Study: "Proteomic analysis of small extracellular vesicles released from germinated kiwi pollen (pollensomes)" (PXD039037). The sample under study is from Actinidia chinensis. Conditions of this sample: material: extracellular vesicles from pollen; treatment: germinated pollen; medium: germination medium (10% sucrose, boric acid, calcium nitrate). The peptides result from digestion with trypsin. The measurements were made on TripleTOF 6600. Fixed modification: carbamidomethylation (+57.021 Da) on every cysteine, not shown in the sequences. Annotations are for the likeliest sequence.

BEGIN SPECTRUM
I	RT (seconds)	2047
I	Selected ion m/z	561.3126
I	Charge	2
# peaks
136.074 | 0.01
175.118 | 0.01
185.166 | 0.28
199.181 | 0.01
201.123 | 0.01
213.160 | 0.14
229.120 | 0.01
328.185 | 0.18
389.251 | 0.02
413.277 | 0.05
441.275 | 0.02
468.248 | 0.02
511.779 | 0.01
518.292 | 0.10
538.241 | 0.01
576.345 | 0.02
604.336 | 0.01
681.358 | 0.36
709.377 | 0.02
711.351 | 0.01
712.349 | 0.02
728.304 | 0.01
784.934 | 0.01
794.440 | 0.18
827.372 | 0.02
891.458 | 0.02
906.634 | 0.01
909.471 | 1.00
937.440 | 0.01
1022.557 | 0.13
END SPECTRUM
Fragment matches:
175.118  y1 +R
389.251  y3 +TL
518.292  y4 +E
681.358  y5 +Y
794.440  y6 +I
909.471  y7 +D
1022.557  y8 +L
511.779  y8++
213.160  b2 +VL
328.185  b3 +D
441.275  b4 +I
604.336  b5 +Y
891.458  y7-H2O
185.166  a2
413.277  a4
201.123  int. LD-CO
229.120  int. LD
136.074  immonium Y
Match: VLDIYETLR [0.99]
PTMs: none
Molecular formula: C51H84N12O16
Theoretical neutral mass: 1120.6128 Da
Precursor mass error: -1.9 ppm
Share of listed intensity explained: 94%
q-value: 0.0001
Protein: Exocyst subunit Exo70 family protein (CEY00_Acc30503, A0A2R6P8Z2)
Protein positions: 373-381